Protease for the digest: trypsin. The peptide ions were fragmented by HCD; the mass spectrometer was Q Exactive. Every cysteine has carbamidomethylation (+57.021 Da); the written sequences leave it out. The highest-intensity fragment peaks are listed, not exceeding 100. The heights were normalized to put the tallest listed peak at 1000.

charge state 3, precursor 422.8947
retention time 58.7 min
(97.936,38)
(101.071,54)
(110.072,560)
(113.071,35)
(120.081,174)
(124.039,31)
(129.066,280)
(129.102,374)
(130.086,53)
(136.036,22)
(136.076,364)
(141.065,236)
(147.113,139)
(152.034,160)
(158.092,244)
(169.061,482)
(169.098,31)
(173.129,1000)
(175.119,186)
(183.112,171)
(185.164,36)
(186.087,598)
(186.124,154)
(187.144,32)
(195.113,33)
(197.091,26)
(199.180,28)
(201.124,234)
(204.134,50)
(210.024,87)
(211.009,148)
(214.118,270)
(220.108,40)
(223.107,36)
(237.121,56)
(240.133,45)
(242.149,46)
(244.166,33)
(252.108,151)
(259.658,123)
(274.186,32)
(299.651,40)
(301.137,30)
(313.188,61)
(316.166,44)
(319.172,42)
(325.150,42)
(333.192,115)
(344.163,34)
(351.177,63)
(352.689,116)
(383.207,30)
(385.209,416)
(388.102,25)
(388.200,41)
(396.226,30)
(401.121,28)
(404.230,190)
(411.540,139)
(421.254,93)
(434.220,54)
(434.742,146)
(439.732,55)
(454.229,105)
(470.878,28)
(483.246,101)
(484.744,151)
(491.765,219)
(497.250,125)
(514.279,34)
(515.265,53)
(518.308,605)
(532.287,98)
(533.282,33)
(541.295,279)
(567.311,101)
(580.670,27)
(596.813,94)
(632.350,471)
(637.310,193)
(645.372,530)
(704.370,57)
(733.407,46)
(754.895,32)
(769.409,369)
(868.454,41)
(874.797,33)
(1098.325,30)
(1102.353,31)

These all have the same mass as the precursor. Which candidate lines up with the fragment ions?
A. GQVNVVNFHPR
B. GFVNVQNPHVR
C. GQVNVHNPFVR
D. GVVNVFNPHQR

C, namely GQVNVHNPFVR. b and y ions with a match: 7 for A, 3 for B, 13 for C and 1 for D.

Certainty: 99%
Peak annotations: [(101.071, "Imm-Q"), (110.072, "Imm-H"), (120.081, "Imm-F"), (158.092, "a2"), (169.061, "b2-NH3"), (175.119, "y1"), (186.087, "b2"), (186.124, "internal VN-CO"), (214.118, "internal VN"), (252.108, "internal HN"), (259.658, "y4++"), (274.186, "y2"), (313.188, "internal VNV"), (351.177, "internal NVH"), (385.209, "y6++"), (404.230, "y3-NH3"), (421.254, "y3"), (434.742, "y7++"), (483.246, "y8-NH3++"), (491.765, "y8++"), (497.250, "b9++"), (518.308, "y4"), (541.295, "y9++"), (596.813, "y10-NH3++"), (632.350, "y5"), (769.409, "y6")]